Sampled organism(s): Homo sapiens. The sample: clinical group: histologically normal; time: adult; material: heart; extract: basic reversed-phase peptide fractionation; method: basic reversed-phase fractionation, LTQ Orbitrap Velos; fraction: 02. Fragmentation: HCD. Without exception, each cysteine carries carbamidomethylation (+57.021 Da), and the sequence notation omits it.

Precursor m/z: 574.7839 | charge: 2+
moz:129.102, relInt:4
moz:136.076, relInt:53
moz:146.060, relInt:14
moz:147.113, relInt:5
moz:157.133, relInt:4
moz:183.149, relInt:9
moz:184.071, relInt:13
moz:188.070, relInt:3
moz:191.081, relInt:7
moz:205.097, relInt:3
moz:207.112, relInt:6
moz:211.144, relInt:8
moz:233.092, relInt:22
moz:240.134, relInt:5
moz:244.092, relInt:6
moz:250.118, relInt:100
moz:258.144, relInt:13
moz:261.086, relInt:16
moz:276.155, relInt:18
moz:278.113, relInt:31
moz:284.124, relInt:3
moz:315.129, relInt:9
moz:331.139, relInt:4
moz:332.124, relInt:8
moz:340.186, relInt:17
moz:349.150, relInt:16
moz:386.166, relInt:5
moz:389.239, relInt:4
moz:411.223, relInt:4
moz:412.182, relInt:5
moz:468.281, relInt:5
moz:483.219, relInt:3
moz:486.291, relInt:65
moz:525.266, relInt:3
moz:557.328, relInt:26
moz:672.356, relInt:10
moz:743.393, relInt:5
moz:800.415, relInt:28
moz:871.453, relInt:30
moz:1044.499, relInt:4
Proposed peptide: NYAGADAPIEK 0.99
Mods: none
Calculated monoisotopic mass: 1147.5510 Da
Intensity explained: 84%
Protein: Myosin-7 (MYH7, P12883)
Location: 623-633
Organism: Homo sapiens
Observed mass: 1147.553 Da
Annotated peaks: 129.102 = y1-18, 136.076 = Y immonium, 147.113 = y1, 183.149 = int(PI-28), 211.144 = int(PI), 244.092 = int(GAD), 250.118 = a2, 258.144 = y2-18, 261.086 = b2-17, 276.155 = y2, 278.113 = b2, 284.124 = int(DAP), 315.129 = int(AGAD), 331.139 = b3-18, 332.124 = b3-17, 340.186 = int(PIE), 349.150 = b3, 389.239 = y3, 411.223 = int(APIE), 468.281 = y4-18, 486.291 = y4, 557.328 = y5, 672.356 = y6, 743.393 = y7, 800.415 = y8, 871.453 = y9